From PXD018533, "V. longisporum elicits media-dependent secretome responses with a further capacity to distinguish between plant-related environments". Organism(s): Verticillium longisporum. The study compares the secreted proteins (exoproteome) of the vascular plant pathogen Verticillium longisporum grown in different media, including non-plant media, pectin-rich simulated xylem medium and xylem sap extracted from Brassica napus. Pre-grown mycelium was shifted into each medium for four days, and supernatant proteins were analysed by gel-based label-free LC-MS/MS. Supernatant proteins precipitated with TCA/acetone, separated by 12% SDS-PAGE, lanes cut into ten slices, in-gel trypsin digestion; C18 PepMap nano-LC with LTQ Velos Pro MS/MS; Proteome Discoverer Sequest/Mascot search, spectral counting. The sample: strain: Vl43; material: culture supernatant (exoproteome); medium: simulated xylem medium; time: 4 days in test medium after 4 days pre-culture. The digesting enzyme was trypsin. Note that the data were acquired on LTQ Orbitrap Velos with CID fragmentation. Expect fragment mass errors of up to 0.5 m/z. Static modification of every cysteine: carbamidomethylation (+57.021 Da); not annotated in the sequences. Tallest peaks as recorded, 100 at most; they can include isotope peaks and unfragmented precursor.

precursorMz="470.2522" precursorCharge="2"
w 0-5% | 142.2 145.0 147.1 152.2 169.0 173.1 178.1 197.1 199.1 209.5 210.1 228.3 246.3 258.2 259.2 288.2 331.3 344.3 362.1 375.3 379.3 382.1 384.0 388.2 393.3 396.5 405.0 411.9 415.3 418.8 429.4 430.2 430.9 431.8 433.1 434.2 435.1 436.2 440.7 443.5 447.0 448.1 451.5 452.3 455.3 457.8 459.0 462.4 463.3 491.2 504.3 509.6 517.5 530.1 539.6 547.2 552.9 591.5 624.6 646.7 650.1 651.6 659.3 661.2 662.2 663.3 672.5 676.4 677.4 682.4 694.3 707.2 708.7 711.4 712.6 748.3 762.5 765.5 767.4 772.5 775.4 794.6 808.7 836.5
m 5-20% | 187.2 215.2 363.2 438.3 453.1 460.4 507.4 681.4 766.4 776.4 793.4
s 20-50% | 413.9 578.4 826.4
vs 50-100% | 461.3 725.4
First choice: ITM[Oxidation]ANFVK (confident, 99%)
Chemical formula: C42H70N10O12S | Monoisotopic mass: 938.4895 Da | Precursor mass error: +0.3 ppm | Backbone bonds with an ion: 7 of 7 | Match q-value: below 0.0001 | Observed mass: 938.490 Da
Fragment assignments:
147.1	y1
187.2	a2
215.2	b2
344.3	b3-H2O
363.2	y6²⁺
393.3	y3
413.9	y7²⁺
433.1	b4
461.3	precursor-H2O²⁺
507.4	y4
578.4	y5
677.4	b6-NH3
694.3	b6
725.4	y6
775.4	b7-H2O
776.4	b7-NH3
793.4	b7
826.4	y7